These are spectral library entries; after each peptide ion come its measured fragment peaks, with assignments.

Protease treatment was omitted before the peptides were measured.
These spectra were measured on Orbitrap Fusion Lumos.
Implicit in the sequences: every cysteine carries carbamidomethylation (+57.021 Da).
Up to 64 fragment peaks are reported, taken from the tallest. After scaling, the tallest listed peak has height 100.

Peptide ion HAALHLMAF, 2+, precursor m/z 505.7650
104.053 1 M immonium
110.071 11 H immonium
120.081 3 F immonium
129.102 3
136.076 1
166.086 5 y_1
175.090 2 int MA-CO
181.108 2 a_2
203.084 4 int MA
209.103 5 b_2
217.136 1 int LM-CO
237.123 6 y_2
245.131 2 int LM
251.149 1 int LH
280.139 2 b_3
365.228 2 a_4
368.162 2 y_3
393.223 12 b_4
421.218 1
435.270 2 int ALHL
502.287 16 a_5
530.282 100 b_5
566.308 1
615.371 13 a_6
618.308 1 y_5
637.347 4
643.366 93 b_6
708.386 2
746.408 7 a_7
774.406 29 b_7
802.423 1 y_7
845.444 19 b_8
863.456 2
873.461 3 y_8
1010.521 9 prec
Estimated probability: 0.99